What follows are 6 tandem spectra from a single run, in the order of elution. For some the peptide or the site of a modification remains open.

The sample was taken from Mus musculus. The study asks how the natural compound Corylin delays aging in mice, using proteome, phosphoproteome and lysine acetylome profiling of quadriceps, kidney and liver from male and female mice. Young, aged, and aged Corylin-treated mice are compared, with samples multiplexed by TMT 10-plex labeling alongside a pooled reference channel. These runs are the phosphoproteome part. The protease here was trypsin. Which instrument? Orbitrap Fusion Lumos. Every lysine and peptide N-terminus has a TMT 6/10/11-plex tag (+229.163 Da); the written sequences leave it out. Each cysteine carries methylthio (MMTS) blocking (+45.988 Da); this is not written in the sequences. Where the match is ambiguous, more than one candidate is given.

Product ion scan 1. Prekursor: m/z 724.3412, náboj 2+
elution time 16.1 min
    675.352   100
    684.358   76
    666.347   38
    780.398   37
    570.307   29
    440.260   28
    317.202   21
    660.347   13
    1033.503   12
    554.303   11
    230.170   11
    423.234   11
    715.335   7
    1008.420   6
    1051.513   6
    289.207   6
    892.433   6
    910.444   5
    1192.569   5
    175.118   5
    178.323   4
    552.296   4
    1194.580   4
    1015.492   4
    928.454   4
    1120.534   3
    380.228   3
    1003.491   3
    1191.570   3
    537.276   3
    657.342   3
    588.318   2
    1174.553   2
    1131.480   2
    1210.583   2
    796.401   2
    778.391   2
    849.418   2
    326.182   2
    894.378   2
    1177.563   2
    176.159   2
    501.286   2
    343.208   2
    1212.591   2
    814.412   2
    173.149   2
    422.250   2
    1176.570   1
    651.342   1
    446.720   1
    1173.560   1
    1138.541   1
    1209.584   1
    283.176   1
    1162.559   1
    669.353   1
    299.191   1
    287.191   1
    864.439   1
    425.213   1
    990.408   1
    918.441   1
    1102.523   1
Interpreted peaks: y(1) = 175.118 | whole tag = 230.170 | a(1) = 289.207 | b(1) = 317.202 | y(3)-NH3 = 326.182 | y(3) = 343.208 | y(4)-H2O = 422.250 | y(4)-NH3 = 423.234 | y(8)-H3PO4(2+) = 425.213 | y(4) = 440.260 | b(3) = 501.286 | y(5)-NH3 = 537.276 | y(5) = 554.303 | b(4)-H3PO4 = 570.307 | precursor-H3PO4(2+) = 675.352 | precursor-H2O(2+) = 715.335 | y(7) = 780.398 | b(6)-H3PO4 = 796.401 | y(8)-H3PO4 = 849.418 | b(6) = 894.378 | b(7)-H3PO4 = 910.444 | b(7)-H2O = 990.408 | b(7) = 1008.420 | y(10)-H3PO4 = 1033.503 | y(10) = 1131.480
Shortlist:
#1 SPSS[Phospho]PENPPAR (0.99)
PTMs: phosphorylation on S4
Matched intensity: 59%
Protein: Ankyrin repeat and SOCS box protein 2 (Asb2, Q8K0L0)
Species: Mus musculus

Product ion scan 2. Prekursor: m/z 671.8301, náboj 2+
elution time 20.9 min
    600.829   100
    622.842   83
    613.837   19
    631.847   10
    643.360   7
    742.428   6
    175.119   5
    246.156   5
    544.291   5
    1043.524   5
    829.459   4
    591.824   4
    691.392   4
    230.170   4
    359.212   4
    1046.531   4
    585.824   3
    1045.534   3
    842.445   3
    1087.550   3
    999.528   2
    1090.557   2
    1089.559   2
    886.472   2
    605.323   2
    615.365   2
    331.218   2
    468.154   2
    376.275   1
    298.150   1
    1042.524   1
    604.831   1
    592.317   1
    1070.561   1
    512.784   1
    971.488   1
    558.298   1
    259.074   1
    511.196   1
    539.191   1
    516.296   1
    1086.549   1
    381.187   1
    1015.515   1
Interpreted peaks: y(1) = 175.119 | whole tag = 230.170 | y(2) = 246.156 | a(1) = 331.218 | b(1) = 359.212 | a(3) = 516.296 | b(3) = 544.291 | a(4) = 615.365 | precursor-H3PO4(2+) = 622.842 | b(4) = 643.360 | b(5) = 742.428 | b(6) = 829.459 | y(9)-H3PO4 = 886.472 | b(8)-H3PO4 = 999.528 | b(9)-H3PO4 = 1070.561
Shortlist:
#1 EGQVVSTS[Phospho]AR (0.65)
#2 EGQVVST[Phospho]SAR (0.15)
#3 EGQVVS[Phospho]TSAR (0.15)
Same sequence; the site is what is uncertain.
Protein: Titin (Ttn, A2ASS6)
Species: Mus musculus

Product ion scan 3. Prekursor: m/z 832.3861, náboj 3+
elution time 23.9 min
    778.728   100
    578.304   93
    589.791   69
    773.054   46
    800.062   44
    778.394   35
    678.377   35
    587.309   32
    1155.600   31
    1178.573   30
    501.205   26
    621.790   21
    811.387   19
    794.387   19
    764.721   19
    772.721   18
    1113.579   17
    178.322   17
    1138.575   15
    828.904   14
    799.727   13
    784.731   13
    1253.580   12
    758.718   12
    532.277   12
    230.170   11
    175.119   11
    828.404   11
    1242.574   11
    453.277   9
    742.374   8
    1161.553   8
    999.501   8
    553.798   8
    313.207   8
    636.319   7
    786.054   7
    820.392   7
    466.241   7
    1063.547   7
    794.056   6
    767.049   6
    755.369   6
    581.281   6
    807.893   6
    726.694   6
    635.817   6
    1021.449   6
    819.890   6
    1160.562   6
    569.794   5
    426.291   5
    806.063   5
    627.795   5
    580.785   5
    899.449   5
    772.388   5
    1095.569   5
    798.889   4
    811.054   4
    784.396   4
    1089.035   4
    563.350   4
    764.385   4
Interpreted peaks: y(1) = 175.119 | whole tag = 230.170 | b(2)-CH4SO = 426.291 | y(4) = 466.241 | int(DNRD) = 501.205 | b(3)-CH4SO = 563.350 | y(11)-H3PO4(2+) = 578.304 | b(8)(2+) = 621.790 | y(12)-H3PO4(2+) = 635.817 | y(12)-H3PO4(2+) M+1 = 636.319 | b(4)-CH4SO = 678.377 | b(4) = 742.374 | precursor-H3PO4(3+) = 799.727 | precursor-CH4SO(3+) = 811.054 | y(15)-H3PO4(2+) = 828.404 | y(15)-H3PO4(2+) M+1 = 828.904 | b(7)-CH4SO = 1063.547 | y(11)-H3PO4 = 1155.600 | b(8)-CH4SO = 1178.573 | b(8) = 1242.574 | y(11) = 1253.580
Shortlist:
#1 M[Oxidation]LHDNRDDPAAPRQS[Phospho]GSFR (0.80)
#2 M[Oxidation]LHDNRDDPAAPRQSGS[Phospho]FR (0.05)
Same sequence; the site is what is uncertain.
Protein: PDZ and LIM domain protein 3 (Pdlim3, O70209)
Species: Mus musculus

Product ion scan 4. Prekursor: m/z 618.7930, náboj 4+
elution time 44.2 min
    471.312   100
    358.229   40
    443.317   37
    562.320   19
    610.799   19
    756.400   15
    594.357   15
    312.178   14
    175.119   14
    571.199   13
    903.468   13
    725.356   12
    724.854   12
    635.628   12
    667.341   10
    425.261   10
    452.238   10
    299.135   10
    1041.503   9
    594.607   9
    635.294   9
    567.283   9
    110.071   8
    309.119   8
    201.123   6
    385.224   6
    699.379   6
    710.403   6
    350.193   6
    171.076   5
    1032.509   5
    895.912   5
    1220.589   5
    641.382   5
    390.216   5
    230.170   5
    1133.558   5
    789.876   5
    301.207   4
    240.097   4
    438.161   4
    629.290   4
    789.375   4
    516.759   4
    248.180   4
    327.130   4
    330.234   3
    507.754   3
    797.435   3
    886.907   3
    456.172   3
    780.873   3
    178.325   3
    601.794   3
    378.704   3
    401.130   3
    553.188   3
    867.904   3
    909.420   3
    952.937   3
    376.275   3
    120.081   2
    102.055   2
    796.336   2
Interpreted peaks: Imm-H = 110.071 | y(1) = 175.119 | y(3) = 390.216 | y(9)-H2O(2+) = 601.794 | y(9)(2+) = 610.799 | y(10)(2+) = 667.341 | b(4) = 756.400 | y(9) = 1220.589
Shortlist:
#1 Y[Phospho]VAICHPLLY[Phospho]TIIM[Oxidation]SQR (0.85)
#2 other (0.15)
PTMs: phosphorylation on Y1, phosphorylation on Y10 and oxidation on M14
Matched intensity: 14%
Protein: Olfactory receptor (Or8k53, A2AVX9)
Species: Mus musculus

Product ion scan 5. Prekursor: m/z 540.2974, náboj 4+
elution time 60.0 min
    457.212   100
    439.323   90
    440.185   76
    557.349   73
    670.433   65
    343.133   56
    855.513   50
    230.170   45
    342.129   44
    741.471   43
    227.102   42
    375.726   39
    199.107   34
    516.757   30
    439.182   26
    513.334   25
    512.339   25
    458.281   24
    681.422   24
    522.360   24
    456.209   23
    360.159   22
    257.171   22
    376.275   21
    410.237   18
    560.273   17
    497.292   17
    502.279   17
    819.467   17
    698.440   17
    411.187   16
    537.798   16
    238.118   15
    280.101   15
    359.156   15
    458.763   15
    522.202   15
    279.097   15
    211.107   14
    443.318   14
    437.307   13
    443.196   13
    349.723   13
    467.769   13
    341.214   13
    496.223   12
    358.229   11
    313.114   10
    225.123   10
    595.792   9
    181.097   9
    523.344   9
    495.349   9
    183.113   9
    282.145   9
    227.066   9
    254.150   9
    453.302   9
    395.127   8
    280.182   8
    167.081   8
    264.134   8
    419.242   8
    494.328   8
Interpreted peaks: whole tag = 230.170 | y(2)(2+) = 257.171 | y(4)(2+) = 341.214 | y(5)-H3PO4(2+) = 375.726 | y(1) = 376.275 | y(6)-H3PO4(2+) = 419.242 | b(2) = 458.281 | y(7)-H3PO4(2+) = 467.769 | y(2) = 513.334 | y(7)(2+) = 516.757 | b(3) = 557.349 | y(8)(2+) = 560.273 | y(9)(2+) = 595.792 | b(4) = 670.433 | y(4) = 681.422 | b(5) = 741.471 | b(6) = 855.513
Shortlist:
#1 DLVLANLASPSS[Phospho]PAHK (0.95)
PTMs: phosphorylation on S12
Matched intensity: 34%
Protein: Telomeric repeat-binding factor 2 (Terf2, O35144)
Species: Mus musculus

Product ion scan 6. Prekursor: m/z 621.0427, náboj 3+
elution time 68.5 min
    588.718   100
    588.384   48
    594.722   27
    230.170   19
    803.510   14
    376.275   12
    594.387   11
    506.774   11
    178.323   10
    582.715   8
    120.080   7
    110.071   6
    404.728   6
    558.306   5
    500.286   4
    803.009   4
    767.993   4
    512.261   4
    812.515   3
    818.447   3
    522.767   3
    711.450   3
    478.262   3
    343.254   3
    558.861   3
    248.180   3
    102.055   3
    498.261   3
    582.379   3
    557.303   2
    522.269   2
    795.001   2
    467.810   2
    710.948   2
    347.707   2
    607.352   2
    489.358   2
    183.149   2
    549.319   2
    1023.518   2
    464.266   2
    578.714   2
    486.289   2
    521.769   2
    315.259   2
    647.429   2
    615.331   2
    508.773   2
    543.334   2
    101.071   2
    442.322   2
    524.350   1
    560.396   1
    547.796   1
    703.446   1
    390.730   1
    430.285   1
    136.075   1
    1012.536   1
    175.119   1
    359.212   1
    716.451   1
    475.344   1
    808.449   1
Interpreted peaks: Imm-F = 120.080 | whole tag = 230.170 | a(1) = 315.259 | b(1) = 343.254 | y(1) = 376.275 | b(2) = 430.285 | b(4)(2+) = 467.810 | y(2) = 489.358 | b(5)(2+) = 524.350 | b(6)-H3PO4(2+) = 558.861 | y(3) = 560.396 | precursor-H3PO4(3+) = 588.384 | precursor-H3PO4(3+) M+1 = 588.718 | y(4) = 647.429 | y(9)-H3PO4(2+) = 710.948 | y(9)-H3PO4(2+) M+1 = 711.450 | y(5)-H3PO4 = 716.451
Shortlist:
#1 LSFKLS[Phospho]SALK (0.98)
PTMs: phosphorylation on S6
Matched intensity: 54%
Protein: Carnitine O-palmitoyltransferase 2, mitochondrial (Cpt2, P52825)
Species: Mus musculus